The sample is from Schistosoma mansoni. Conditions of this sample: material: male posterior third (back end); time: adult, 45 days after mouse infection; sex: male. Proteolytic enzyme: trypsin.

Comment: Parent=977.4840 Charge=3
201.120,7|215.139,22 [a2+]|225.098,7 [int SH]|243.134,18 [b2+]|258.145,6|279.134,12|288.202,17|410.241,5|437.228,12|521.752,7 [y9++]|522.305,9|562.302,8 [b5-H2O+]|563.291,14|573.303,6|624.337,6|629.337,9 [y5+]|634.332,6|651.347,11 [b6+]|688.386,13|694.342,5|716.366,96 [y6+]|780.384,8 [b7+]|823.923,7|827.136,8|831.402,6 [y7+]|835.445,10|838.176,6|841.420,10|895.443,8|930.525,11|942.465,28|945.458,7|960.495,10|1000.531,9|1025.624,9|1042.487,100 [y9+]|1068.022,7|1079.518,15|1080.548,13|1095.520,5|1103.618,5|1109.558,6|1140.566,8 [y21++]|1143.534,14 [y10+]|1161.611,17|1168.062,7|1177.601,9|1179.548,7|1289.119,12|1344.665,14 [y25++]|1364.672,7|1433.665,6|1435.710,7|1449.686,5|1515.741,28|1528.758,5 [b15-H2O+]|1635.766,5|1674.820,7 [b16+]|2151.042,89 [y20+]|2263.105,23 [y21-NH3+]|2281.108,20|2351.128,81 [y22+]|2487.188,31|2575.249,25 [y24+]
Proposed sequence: ELLSHAEPSRPSGGQQLTPNDSPTQQR, probability 0.90
Error: +0.8 ppm
Bond coverage: 11 of 26
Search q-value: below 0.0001